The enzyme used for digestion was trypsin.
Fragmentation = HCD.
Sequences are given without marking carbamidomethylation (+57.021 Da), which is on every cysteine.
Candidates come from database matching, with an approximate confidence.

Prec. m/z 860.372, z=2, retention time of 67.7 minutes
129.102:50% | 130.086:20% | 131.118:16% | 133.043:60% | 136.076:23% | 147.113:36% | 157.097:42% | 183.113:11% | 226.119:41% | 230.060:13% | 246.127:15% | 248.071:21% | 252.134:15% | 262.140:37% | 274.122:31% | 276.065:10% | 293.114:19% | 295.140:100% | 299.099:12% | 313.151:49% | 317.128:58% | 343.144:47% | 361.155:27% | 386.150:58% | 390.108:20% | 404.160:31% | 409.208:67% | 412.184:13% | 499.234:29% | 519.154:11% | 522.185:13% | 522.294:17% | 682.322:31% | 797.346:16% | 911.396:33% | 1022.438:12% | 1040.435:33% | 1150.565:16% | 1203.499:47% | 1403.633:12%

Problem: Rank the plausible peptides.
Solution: (carb)-LCSLYENDCIFDK 0.99

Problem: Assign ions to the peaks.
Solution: 147.113 is y1, 262.140 is y2, 409.208 is y3, 522.294 is y4, 682.322 is y5, 797.346 is y6, 911.396 is y7, 1040.435 is y8, 1203.499 is y9, 157.097 is b1, 317.128 is b2, 404.160 is b3, 130.086 is y1-NH3, 386.150 is b3-H2O, 499.234 is b4-H2O, 129.102 is a1, 230.060 is internal CS-H2O, 246.127 is internal CI-CO, 248.071 is internal CS, 274.122 is internal CI, 276.065 is internal DC, 293.114 is internal YE, 343.144 is internal CSL-H2O, 361.155 is internal CSL, 390.108 is internal NDC, 519.154 is internal ENDC, 522.185 is internal YEND, 133.043 is imm C(cam), 136.076 is imm Y

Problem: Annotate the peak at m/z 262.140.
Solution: The peak at m/z 262.140 is y2: the last 2 residues (DK), charge 1+.